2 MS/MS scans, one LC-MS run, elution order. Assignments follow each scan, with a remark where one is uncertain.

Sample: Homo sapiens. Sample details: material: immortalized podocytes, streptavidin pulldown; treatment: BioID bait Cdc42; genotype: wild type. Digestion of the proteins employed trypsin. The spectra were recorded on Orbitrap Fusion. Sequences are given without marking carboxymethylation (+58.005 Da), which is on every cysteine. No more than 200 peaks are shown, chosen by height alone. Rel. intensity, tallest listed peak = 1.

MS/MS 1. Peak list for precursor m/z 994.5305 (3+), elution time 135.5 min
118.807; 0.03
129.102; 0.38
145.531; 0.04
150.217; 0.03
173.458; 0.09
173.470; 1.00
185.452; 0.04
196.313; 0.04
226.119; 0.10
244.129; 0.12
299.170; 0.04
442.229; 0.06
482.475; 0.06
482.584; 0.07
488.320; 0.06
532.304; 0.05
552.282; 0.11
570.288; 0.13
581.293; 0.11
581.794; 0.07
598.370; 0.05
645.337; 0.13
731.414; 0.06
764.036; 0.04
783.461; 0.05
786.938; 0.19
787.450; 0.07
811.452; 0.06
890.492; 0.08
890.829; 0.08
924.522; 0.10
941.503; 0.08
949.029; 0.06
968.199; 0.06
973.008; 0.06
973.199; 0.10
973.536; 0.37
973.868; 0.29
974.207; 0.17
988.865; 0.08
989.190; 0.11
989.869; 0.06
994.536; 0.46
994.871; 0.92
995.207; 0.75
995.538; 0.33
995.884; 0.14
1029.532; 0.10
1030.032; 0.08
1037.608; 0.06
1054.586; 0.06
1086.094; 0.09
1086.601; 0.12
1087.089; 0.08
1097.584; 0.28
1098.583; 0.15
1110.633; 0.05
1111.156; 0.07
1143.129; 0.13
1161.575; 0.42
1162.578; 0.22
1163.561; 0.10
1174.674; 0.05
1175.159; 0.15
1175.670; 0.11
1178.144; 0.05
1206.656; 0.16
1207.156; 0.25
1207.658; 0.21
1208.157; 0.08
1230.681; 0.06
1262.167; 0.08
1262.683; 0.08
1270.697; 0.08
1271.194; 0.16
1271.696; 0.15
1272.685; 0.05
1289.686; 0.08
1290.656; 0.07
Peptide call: (fo)-GIDKQGALLLEQDGIIKPWM(ox)GGEISLR
Confidence: 35%
Alternative assignments: anything else - 65%
Identified fragments: 442.229: b4; 488.320: y4; 552.282: b5-H2O; 570.288: b5; 581.293: y10++; 581.794: y10++ isotope; 645.337: y11++; 731.414: y7; 786.938: y14++; 811.452: b8; 924.522: b9; 973.008: y17++; 973.199: parent-CH4SO+++; 988.865: parent-NH3+++; 994.536: parent+++; 994.871: parent+++ isotope; 995.207: parent+++ 2nd isotope; 995.538: parent+++ 3rd isotope; 1029.532: y18++; 1030.032: y18++ isotope; 1037.608: b10; 1086.094: y19++; 1086.601: y19++ isotope; 1097.584: y10-CH4SO; 1098.583: y10-CH4SO isotope; 1161.575: y10; 1162.578: y10 isotope; 1178.144: y21++; 1206.656: y22++; 1207.156: y22++ isotope; 1207.658: y22++ 2nd isotope; 1208.157: y22++ 3rd isotope; 1262.167: y23-NH3++; 1270.697: y23++; 1271.194: y23++ isotope; 1271.696: y23++ 2nd isotope; 1289.686: y11

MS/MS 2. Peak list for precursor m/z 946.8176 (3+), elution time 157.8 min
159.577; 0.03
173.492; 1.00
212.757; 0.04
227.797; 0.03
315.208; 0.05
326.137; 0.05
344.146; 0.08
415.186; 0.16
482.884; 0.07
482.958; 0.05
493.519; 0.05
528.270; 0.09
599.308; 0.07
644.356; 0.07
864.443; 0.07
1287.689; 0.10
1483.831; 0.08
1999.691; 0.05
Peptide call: (fo)-LSDALAVEDDQVAPVPLNVVETSSSVR
Confidence: 40%
Alternative assignments: anything else - 60%
Identified fragments: 326.137: b3-H2O; 344.146: b3; 415.186: b4; 528.270: b5; 599.308: b6; 644.356: y12++; 864.443: y8; 1287.689: y12; 1483.831: y14